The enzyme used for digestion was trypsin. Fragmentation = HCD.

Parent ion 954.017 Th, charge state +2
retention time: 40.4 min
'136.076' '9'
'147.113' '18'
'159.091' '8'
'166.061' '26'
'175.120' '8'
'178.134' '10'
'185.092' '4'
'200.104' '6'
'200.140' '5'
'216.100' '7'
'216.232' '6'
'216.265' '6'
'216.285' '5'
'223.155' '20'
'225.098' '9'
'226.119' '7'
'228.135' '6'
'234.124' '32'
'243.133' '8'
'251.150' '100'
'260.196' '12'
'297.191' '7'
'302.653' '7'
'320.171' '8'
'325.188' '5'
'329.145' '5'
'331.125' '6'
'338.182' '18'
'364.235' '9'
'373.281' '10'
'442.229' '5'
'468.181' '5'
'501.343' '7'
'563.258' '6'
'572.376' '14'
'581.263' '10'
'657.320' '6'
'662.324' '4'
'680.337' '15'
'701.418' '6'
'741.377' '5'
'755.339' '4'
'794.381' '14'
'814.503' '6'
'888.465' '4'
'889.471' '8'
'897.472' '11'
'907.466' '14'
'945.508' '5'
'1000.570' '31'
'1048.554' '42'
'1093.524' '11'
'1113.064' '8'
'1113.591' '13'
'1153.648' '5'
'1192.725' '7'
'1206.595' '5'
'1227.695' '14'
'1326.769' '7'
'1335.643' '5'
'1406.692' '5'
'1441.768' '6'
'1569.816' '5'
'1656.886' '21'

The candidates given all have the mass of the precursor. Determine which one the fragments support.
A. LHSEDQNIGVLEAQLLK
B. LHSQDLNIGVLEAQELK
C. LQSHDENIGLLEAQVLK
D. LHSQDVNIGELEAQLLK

Selected: D, LHSQDVNIGELEAQLLK.

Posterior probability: 0.99
Assigned peaks: 147.113 [y(1)]; 260.196 [y(2)]; 373.281 [y(3)]; 501.343 [y(4)]; 572.376 [y(5)]; 701.418 [y(6)]; 814.503 [y(7)]; 1000.570 [y(9)]; 1227.695 [y(11)]; 1326.769 [y(12)]; 1656.886 [y(15)]; 897.472 [y(16)^2]; 251.150 [b(2)]; 338.182 [b(3)]; 581.263 [b(5)]; 680.337 [b(6)]; 794.381 [b(7)]; 907.466 [b(8)]; 1093.524 [b(10)]; 1206.595 [b(11)]; 1335.643 [b(12)]; 1406.692 [b(13)]; 888.465 [y(16)-H2O^2]; 320.171 [b(3)-H2O]; 563.258 [b(5)-H2O]; 662.324 [b(6)-H2O]; 223.155 [a(2)]; 945.508 [prec-NH3^2]; 200.104 [int(AQ)]; 200.140 [int(NI-CO)]; 216.100 [int(SQ)]; 225.098 [int(HS)]; 228.135 [int(NI)]; 243.133 [int(EL)]; 329.145 [int(DVN)]; 331.125 [int(SQD)]; 442.229 [int(DVNI)]; 468.181 [int(HSQD)]